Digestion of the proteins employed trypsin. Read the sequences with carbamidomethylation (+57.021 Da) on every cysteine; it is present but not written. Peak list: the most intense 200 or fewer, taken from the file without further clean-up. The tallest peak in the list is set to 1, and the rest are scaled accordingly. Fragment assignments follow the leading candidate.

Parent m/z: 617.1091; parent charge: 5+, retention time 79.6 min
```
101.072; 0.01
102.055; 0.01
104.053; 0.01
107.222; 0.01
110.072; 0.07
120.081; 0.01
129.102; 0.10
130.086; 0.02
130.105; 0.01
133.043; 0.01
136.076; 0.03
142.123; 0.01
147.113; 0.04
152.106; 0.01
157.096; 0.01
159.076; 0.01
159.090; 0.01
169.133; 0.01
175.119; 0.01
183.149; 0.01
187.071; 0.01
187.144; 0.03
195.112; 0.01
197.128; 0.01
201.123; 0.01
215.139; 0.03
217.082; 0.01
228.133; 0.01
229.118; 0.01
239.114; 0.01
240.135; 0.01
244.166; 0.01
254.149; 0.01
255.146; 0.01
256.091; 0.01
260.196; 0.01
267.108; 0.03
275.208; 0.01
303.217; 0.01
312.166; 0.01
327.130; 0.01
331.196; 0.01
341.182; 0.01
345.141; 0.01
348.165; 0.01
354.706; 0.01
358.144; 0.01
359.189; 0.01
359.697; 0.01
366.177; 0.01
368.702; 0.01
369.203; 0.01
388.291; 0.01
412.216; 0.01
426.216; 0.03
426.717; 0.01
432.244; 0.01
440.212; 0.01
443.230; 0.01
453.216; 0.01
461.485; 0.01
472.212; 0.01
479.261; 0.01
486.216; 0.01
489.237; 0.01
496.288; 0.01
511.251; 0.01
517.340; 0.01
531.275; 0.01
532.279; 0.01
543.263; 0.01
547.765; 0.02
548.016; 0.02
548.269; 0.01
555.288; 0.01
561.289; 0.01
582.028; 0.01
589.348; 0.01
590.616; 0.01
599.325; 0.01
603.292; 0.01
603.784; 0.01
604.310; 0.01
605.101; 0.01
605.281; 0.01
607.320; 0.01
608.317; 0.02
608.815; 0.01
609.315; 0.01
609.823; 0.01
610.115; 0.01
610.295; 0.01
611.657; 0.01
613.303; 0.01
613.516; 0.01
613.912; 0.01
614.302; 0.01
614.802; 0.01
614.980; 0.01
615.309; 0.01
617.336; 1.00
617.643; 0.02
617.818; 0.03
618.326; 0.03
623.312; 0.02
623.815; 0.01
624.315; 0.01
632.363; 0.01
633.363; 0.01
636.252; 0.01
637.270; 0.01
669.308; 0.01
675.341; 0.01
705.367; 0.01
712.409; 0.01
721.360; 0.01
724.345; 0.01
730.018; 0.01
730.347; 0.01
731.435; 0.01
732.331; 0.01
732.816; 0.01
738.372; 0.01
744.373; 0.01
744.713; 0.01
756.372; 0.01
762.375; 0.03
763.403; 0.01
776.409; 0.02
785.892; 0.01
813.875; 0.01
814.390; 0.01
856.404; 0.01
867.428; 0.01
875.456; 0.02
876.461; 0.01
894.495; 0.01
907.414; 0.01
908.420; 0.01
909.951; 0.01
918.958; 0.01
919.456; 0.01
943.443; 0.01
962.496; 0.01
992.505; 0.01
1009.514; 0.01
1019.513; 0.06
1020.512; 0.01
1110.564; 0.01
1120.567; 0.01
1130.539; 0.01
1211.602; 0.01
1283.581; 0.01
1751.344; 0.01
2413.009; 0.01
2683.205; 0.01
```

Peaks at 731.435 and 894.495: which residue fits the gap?
The step is 163.060; tyrosine (Y) has residue mass 163.063 and matches it.

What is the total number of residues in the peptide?
The peptide is 26 residues long.

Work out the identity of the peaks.
147.113: y1 | 275.208: y2 | 388.291: y3 | 517.340: y4 | 632.363: y5 | 731.435: y6 | 894.495: y7 | 1009.514: y8 | 1110.564: y9 | 1211.602: y10 | 756.372: y12 2+ | 813.875: y13 2+ | 918.958: y15 2+ | 744.373: y19 3+ | 267.108: b2 | 366.177: b3 | 479.261: b4 | 240.135: b4 2+ | 368.702: b6 2+ | 426.216: b7 2+ | 623.312: b11 2+ | 785.892: b14 2+ | 867.428: b15 2+ | 730.018: b19 3+ | 129.102: y1-H2O | 130.086: y1-NH3 | 992.505: y8-NH3 | 909.951: y15-H2O 2+ | 348.165: b3-H2O | 589.348: b5-H2O | 359.697: b6-H2O 2+ | 239.114: a2 | 613.516: precursor-H2O 5+ | 489.237: PIDY internal | 102.055: E immonium | 110.072: H immonium | 136.076: Y immonium | 130.105: y1-H2O iso1 | 369.203: b6 2+ iso1 | 426.717: b7 2+ iso1 | 623.815: b11 2+ iso1 | 624.315: b11 2+ iso2 | 633.363: y5 iso1 | 730.347: b19 3+ iso1 | 744.713: y19 3+ iso1 | 919.456: y15 2+ iso1

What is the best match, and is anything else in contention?
HEVLKEN[Deamidated]GVTHPIDYHTTDYVDEIKK [firm]

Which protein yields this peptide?
Synaptic vesicle membrane protein VAT-1 homolog (Vat1, Q62465), residues 239 to 264.

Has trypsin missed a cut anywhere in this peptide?
2 altogether: after K5 and K25.